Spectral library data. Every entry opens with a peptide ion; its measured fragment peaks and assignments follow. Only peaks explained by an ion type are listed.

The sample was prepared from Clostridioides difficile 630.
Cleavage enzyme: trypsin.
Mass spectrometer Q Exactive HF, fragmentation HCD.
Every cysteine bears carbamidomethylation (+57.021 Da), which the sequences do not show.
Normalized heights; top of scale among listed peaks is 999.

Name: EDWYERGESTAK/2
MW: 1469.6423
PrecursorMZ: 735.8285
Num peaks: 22
129.103 903 y1-H2O+
130.086 676 y1-NH3+
136.076 242 immonium Y
147.113 930 y1+
159.092 820 immonium W
218.150 596 y2+
245.076 105 b2+
319.200 92 y3+
406.231 275 y4+
431.158 97 b3+
605.286 128 y10-NH3++
613.793 999 y10++
671.309 125 y11++
726.825 429 p-H2O++
877.435 136 y8+
1023.483 91 y9-NH3+
1040.504 385 y9+
1048.407 601 b8-NH3+
1065.430 252 b8+
1235.516 124 b10-H2O+
1253.515 276 b10+
1324.539 366 b11+
Certainty: 0.99